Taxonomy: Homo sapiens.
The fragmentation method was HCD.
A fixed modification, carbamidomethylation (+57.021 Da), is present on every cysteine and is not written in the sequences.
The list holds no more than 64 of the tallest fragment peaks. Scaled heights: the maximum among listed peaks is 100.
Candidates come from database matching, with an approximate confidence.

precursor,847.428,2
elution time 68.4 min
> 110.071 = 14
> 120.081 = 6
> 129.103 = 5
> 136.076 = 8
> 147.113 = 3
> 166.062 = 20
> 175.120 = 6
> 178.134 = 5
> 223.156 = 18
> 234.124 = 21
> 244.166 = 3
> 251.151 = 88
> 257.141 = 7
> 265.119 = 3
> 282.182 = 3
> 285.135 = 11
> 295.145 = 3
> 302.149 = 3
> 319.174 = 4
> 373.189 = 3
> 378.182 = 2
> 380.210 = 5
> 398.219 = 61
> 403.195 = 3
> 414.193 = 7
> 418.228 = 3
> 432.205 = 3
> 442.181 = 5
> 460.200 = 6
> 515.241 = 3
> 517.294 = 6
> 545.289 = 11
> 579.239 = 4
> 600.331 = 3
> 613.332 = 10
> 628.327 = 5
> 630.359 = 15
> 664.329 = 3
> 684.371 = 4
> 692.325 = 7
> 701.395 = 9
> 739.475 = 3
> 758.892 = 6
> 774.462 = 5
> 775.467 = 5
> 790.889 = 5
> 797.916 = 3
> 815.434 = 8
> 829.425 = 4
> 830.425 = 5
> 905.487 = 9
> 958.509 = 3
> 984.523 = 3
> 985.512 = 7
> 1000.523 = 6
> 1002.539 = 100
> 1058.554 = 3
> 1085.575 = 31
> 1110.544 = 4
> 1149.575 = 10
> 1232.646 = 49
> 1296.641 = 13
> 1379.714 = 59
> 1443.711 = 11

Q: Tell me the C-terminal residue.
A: Glycine, written G.

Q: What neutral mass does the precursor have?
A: 1692.841 Da = 2 × (m/z − 1.00728).

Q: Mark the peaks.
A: 319.174 y3 +SRG; 630.359 y6 +PLT; 701.395 y7 +A; 905.487 y9 +GF; 1002.539 y10 +P; 1149.575 y11 +M[Oxidation]; 1296.641 y12 +F; 1443.711 y13 +F; 790.889 y14++ +H; 251.151 b2 +LH; 398.219 b3 +F; 545.289 b4 +F; 692.325 b5 +M[Oxidation]; 302.149 y3-NH3; 403.195 y4-NH3; 613.332 y6-NH3; 684.371 y7-NH3; 984.523 y10-H2O; 985.512 y10-NH3; 1085.575 y11-CH4SO; 1232.646 y12-CH4SO; 1379.714 y13-CH4SO; 758.892 y14-CH4SO++; 380.210 b3-H2O; 628.327 b5-CH4SO; 223.156 a2; 517.294 a4; 664.329 a5; 815.434 p-CH4SO++; 257.141 int(HF-CO); 282.182 int(APL); 285.135 int(HF); 295.145 int(FF); 373.189 int(PGFA); 432.205 int(HFF); 442.181 int(FFM[Oxidation]); 579.239 int(HFFM[Oxidation]); 110.071 imm. H; 120.081 imm. F

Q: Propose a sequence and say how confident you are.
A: LHFFM[Oxidation]PGFAPLTSRG
Confidence in the match: 99%

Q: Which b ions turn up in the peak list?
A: b2, b3, b4 and b5.

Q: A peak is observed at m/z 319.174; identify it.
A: The ion y3 accounts for m/z 319.174: the last 3 residues (SRG), charge 1+.

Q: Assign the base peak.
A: m/z 1002.539 represents y10, namely the last 10 residues (PGFAPLTSRG), charge 1+.

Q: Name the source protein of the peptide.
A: Tubulin beta-4A chain (TUBB4A, P04350), residues 263 to 277 (shared; other genes: 7).